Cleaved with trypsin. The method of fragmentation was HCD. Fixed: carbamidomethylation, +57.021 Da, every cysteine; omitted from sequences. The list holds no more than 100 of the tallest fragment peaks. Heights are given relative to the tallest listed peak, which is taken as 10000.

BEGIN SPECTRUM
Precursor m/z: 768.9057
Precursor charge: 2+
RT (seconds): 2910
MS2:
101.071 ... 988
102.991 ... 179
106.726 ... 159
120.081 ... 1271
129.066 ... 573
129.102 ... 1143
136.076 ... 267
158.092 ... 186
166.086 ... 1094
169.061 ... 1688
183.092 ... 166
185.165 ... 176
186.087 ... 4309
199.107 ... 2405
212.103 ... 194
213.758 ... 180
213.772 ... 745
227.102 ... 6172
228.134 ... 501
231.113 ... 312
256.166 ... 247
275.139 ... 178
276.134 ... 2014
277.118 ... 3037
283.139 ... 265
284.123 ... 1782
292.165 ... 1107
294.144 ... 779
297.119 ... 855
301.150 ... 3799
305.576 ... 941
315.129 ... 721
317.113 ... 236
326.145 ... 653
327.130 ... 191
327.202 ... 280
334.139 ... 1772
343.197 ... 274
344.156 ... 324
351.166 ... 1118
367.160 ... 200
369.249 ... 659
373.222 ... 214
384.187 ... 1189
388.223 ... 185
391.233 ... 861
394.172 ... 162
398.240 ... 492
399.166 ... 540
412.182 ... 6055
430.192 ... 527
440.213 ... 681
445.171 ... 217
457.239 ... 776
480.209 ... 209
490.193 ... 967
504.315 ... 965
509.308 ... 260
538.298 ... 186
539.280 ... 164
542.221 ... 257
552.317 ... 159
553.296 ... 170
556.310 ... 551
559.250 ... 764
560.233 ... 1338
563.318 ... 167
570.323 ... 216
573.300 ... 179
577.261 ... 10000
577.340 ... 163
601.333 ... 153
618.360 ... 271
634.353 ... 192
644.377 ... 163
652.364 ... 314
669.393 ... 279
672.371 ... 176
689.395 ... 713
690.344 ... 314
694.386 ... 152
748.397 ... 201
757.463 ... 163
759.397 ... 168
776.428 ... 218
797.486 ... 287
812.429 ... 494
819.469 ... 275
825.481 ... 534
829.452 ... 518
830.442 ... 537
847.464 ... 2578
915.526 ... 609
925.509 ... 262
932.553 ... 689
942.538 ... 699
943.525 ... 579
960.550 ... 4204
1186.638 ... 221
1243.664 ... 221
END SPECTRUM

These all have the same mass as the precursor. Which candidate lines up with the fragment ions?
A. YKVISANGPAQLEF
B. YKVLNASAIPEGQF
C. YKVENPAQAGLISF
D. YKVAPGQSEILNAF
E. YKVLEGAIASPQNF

Option B. Ion types: b and y; matched: 5 for A, 16 for B, 3 for C, 6 for D and 4 for E.

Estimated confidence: 99%
Fragment ions: 166.086 (y1), 294.144 (y2), 351.166 (y3), 480.209 (y4), 577.261 (y5), 690.344 (y6), 292.165 (b2), 391.233 (b3), 504.315 (b4), 618.360 (b5), 689.395 (b6), 776.428 (b7), 847.464 (b8), 960.550 (b9), 1186.638 (b11), 1243.664 (b12), 276.134 (y2-H2O), 277.118 (y2-NH3), 334.139 (y3-NH3), 559.250 (y5-H2O), 560.233 (y5-NH3), 275.139 (b2-NH3), 373.222 (b3-H2O), 601.333 (b5-NH3), 672.371 (b6-NH3), 759.397 (b7-NH3), 829.452 (b8-H2O), 830.442 (b8-NH3), 942.538 (b9-H2O), 943.525 (b9-NH3), 819.469 (a8), 932.553 (a9), 158.092 (int. NA-CO), 186.087 (int. NA), 199.107 (int. PE-CO), 227.102 (int. PE), 228.134 (int. LN), 284.123 (int. PEG), 297.119 (int. EGQ-H2O), 315.129 (int. EGQ), 327.202 (int. VLN), 343.197 (int. ASAI), 344.156 (int. NASA), 398.240 (int. VLNA), 412.182 (int. PEGQ), 101.071 (imm Q), 120.081 (imm F), 136.076 (imm Y)